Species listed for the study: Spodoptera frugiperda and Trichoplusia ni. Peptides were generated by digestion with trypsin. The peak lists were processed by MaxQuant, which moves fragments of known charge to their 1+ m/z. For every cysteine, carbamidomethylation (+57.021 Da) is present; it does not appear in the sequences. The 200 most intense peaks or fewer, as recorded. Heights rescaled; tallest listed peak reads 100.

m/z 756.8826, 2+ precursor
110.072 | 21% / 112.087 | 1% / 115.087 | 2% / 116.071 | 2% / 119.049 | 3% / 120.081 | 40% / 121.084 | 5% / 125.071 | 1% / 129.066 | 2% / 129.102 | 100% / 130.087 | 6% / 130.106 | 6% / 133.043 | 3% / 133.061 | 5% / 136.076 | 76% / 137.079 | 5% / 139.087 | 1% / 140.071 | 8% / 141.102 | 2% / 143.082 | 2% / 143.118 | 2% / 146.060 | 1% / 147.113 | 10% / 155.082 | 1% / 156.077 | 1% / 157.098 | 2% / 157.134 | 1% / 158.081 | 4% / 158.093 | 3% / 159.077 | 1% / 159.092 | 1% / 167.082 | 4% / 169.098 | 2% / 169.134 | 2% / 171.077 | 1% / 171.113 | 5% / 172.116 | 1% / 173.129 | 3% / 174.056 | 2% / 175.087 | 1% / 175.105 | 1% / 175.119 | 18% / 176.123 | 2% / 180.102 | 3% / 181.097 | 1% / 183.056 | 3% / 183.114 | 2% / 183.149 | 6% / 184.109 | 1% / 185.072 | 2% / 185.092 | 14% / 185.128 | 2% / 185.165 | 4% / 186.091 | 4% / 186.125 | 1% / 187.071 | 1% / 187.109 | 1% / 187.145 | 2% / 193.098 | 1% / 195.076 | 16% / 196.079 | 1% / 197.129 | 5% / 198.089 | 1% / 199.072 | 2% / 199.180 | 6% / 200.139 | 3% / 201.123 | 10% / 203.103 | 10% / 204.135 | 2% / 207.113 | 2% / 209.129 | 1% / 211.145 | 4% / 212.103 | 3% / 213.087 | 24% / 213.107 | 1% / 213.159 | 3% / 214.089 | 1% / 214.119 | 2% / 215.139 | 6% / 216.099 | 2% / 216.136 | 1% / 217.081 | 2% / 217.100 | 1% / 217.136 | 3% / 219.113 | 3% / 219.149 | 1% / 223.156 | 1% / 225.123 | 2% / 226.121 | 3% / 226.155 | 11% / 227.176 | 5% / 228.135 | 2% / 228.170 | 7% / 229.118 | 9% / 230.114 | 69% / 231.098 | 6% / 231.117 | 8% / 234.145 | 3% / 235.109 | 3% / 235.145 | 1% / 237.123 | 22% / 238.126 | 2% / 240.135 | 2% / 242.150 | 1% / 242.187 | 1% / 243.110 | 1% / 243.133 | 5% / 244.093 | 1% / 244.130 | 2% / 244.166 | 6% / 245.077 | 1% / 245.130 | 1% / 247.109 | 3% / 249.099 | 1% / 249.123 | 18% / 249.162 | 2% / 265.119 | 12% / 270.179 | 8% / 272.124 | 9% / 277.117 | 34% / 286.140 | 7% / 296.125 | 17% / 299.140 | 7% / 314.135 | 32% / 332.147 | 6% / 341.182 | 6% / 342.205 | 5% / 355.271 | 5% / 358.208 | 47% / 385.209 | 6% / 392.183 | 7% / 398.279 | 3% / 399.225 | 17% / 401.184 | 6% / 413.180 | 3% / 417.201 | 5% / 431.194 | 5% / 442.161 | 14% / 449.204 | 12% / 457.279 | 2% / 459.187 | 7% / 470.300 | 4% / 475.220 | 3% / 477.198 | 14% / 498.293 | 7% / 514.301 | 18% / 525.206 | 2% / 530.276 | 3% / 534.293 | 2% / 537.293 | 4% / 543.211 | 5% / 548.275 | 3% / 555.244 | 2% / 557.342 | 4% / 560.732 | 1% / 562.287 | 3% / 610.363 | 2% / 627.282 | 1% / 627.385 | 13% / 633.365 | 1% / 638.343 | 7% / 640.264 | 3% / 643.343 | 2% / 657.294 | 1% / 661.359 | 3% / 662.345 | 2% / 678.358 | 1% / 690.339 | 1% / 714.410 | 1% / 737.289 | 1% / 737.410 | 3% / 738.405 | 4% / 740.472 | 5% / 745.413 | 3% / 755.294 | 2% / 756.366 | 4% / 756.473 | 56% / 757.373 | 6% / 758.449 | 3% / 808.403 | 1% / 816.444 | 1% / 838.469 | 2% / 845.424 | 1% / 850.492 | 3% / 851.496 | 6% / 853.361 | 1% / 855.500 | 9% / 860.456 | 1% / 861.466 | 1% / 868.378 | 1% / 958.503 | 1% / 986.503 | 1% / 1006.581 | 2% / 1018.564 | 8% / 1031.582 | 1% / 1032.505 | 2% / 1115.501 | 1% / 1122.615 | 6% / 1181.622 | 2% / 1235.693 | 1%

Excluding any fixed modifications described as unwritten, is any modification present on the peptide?
Negative.

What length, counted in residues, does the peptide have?
It contains 13 residues.

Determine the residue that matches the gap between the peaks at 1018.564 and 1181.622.
The distance between the peaks is 163.058, which fits the residue mass of tyrosine (Y), 163.063.

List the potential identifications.
ETTYYDILGVKPN 0.99

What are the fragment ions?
[(133.061, "y1"), (136.076, "immonium Y"), (137.079, "immonium Y iso1"), (203.103, "a2"), (212.103, "y2-18"), (213.087, "b2-18"), (213.107, "y2-18 iso1"), (214.089, "b2-18 iso1"), (230.114, "y2"), (231.098, "b2"), (231.117, "y2 iso1"), (314.135, "b3-18"), (332.147, "b3"), (341.182, "y3-17"), (342.205, "DIL internal"), (358.208, "y3"), (392.183, "YDI internal"), (398.279, "LGVK internal"), (399.225, "DILG internal"), (442.161, "YYD internal"), (457.279, "y4"), (477.198, "b4-18"), (514.301, "y5"), (543.211, "TYYD internal"), (555.244, "YYDI internal"), (610.363, "y6-17"), (627.385, "y6"), (640.264, "b5-18"), (740.472, "y7"), (838.469, "y8-17"), (855.500, "y8"), (868.378, "b7-18"), (1018.564, "y9"), (1181.622, "y10")]

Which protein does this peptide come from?
DnaJ (V5ND41, Spodoptera frugiperda), residues 4 to 16; it is shared, with other genes numbering 1.

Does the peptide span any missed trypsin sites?
Count: 0.

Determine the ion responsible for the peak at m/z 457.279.
At m/z 457.279: y4, corresponding to the last 4 residues (VKPN), charge 1+.

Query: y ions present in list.
y1, y2, y3, y4, y5, y6, y7, y8, y9 and y10.